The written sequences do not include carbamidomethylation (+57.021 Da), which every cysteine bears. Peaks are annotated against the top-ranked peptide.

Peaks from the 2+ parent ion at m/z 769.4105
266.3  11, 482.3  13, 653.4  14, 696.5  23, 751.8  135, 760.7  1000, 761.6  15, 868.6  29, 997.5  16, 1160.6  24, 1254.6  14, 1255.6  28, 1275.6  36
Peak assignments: 266.3 (y2 +IK(+6)); 482.3 (y4 +SE); 696.5 (y6 +TL); 868.6 (y8 +TA); 1160.6 (y10 +YE); 1275.6 (y11 +D); 653.4 (b5-NH3); 1254.6 (b11-H2O); 1255.6 (b11-NH3); 760.7 (prec-H2O(2+))
Rank 1: QK(+6)DYETATLSEIK(+6) (almost certain)
Monoisotopic mass: 1536.8074 Da | Error: -0.6 ppm | Explained intensity: 88% | Protein's organism: Mus musculus | Measured neutral mass: 1536.806 Da

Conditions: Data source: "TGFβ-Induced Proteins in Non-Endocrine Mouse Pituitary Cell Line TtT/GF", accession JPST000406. The specimen is from Mus musculus. Sample details: strain: TtT/GF; material: cultured cells; silac mix: vehicle (light) and SB431542 TGFβ receptor I inhibitor (heavy); fraction: fraction 4. The proteins were cleaved with trypsin. Tandem mass spectra were obtained on LTQ Orbitrap. Expect fragment mass errors of up to 0.5 m/z.